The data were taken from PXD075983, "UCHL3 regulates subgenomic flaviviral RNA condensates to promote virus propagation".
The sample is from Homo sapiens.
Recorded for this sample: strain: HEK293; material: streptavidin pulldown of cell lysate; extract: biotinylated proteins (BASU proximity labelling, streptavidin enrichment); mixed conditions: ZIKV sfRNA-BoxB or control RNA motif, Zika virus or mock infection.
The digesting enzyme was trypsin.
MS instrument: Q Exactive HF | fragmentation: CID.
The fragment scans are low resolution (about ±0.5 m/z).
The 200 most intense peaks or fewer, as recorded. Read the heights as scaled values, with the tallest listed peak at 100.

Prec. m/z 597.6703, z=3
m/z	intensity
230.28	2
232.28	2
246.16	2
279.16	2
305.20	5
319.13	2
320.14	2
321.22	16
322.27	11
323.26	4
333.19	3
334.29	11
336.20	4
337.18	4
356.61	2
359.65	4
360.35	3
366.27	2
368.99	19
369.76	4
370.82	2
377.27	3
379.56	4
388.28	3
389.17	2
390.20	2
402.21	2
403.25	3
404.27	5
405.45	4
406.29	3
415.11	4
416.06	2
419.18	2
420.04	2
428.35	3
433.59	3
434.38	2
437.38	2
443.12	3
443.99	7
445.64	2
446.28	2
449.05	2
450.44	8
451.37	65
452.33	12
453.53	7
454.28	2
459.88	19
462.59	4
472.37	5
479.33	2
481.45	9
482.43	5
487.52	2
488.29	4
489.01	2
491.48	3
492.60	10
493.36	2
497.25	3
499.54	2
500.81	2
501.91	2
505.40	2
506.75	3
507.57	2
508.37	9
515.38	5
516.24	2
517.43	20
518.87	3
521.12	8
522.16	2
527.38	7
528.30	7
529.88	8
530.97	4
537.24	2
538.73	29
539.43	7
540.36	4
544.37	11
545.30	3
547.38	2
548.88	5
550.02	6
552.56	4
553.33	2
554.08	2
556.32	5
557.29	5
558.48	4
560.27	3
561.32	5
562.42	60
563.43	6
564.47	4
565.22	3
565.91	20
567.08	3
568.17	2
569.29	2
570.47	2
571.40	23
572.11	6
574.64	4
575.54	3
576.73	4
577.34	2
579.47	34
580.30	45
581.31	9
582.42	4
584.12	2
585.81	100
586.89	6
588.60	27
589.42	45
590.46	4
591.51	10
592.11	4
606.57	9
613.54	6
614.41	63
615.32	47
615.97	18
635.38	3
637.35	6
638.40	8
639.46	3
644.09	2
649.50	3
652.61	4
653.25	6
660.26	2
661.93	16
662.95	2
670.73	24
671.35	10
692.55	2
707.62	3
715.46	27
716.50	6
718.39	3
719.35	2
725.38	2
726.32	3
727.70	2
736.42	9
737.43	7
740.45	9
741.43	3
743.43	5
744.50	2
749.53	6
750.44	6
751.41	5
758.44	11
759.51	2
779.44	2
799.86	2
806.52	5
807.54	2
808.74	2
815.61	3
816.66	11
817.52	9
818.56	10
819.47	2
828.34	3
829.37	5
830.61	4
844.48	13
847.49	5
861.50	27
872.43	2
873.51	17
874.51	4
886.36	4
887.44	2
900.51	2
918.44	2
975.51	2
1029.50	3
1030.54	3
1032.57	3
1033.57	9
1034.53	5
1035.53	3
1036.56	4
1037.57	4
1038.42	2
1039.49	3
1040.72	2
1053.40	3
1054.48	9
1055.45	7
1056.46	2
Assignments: 451.37 y1 +K[+304.2071], 614.41 y2 +Y, 715.46 y3 +T, 873.51 y5 +GT, 1033.57 y6 +C[+57.0215], 517.43 y6++, 562.42 b2 +EK[+304.2071], 758.44 b4 +PV, 459.88 b5++ +C[+57.0215], 538.73 b7++ +GT, 589.42 b8++ +T, 670.73 b9++ +Y, 508.37 y6-H2O++, 544.37 b2-H2O, 740.45 b4-H2O, 580.30 b8-H2O++, 661.93 b9-H2O++, 452.33 y1 iso1, 545.30 b2-H2O iso1, 563.43 b2 iso1, 716.50 y3 iso1, 759.51 b4 iso1, 874.51 y5 iso1, 1034.53 y6 iso1
Candidate peptides:
1. EK[+304.2071]PVC[+57.0215]GTTYK[+304.2071], probability 0.99
Modifications: a TMTpro tag on K2, carbamidomethylation on C5 and a TMTpro tag on K10
Matched intensity: 35%
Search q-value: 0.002
From protein: Caprin-1 (CAPRIN1, Q14444)
Location: 222-231
Stretches of unproven order: E1-K2, P3-V4, G6-T7